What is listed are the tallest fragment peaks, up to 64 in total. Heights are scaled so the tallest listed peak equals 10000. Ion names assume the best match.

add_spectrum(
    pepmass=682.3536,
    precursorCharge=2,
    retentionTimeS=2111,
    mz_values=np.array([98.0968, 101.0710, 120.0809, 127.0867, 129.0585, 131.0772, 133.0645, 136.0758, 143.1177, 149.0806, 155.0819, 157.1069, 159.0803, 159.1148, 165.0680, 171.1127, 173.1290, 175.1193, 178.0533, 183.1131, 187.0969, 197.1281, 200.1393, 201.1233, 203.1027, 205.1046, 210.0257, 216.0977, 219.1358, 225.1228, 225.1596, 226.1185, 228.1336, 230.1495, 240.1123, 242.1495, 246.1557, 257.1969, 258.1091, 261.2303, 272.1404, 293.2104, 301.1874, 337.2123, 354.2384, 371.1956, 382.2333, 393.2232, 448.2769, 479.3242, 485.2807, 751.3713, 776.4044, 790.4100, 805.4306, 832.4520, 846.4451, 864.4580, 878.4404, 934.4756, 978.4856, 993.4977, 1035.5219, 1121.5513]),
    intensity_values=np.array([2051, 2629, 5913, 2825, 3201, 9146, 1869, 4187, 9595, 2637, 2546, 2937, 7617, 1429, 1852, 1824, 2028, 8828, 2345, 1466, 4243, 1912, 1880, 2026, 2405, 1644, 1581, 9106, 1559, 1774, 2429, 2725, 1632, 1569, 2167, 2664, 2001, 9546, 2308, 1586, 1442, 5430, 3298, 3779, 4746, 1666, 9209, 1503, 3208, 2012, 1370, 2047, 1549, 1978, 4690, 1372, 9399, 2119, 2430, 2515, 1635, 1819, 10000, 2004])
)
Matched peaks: 448.28 is y4; 805.43 is y7 +DEI; 934.48 is y8 +E; 1035.52 is y9 +T; 216.10 is b3 +SAG
Peptide call: SAGITEDEISTLK
Probability: 90%
Mods: none
Elemental formula: C57H98N14O24
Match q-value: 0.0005
From protein: Uncharacterized protein (LOC112283466, A0A2K1KDY4)
Protein positions: 310-322
Observed mass: 1362.693 Da
Order taken from the database: S1-G3, D7-I9, S10-K13

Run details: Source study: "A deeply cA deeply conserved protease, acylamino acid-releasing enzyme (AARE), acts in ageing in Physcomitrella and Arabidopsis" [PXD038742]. The study examines the role of acylamino acid-releasing enzymes (AARE), proteases acting on oxidized proteins, in plant ageing in the moss Physcomitrella and in Arabidopsis. Proteomics here covers immunoprecipitations of Citrine-tagged PpAARE isoforms from Physcomitrella protonema to identify the tagged protein and its interaction partners, including other AARE isoforms. enzyme=trypsin. The measurements were made on Q Exactive.